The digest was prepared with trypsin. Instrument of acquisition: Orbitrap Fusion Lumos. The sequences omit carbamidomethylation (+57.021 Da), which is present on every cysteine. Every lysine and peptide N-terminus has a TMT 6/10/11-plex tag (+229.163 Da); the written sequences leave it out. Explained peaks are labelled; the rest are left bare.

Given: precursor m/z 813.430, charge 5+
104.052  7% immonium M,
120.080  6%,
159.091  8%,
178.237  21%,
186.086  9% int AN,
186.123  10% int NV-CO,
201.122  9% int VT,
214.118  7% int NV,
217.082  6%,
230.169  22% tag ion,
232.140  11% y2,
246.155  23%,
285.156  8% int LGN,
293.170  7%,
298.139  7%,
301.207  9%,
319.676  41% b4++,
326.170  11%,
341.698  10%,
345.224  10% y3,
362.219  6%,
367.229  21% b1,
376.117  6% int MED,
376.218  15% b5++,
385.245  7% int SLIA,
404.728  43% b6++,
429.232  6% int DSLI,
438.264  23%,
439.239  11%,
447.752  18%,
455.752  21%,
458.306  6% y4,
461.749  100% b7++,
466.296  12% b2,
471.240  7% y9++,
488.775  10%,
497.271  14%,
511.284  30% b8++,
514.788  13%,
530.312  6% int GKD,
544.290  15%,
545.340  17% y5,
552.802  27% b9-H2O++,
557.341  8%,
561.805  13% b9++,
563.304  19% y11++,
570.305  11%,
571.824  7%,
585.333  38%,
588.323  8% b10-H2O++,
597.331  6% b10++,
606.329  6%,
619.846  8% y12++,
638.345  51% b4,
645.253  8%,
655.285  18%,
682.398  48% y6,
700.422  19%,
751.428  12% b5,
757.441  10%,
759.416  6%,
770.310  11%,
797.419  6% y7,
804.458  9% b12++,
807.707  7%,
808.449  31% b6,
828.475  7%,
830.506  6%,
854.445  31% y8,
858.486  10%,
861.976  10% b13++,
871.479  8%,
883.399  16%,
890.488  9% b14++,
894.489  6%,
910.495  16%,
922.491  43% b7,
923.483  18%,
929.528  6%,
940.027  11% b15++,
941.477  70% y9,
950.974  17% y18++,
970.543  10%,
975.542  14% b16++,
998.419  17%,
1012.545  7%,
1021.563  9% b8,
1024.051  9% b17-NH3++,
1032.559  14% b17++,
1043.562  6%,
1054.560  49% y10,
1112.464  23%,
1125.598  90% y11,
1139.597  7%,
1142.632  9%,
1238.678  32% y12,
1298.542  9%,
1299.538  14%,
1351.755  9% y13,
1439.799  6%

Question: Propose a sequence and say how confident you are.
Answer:
1. HVGDLGNVTAGKDGVANVSMEDSLIALSGDHSIIGR, 99%
Likely co-fragmented peptide: AHFPLDTQWNDLDYMDAR/3 at m/z 813.05, with y2 at 246.155 | b2 at 438.264 | b3 at 585.333 | y5 at 655.285 | y6 at 770.310 | y7 at 883.399 | b6 at 910.495 | y8 at 998.419 | y9 at 1112.464 | b8 at 1139.597 | y10 at 1298.542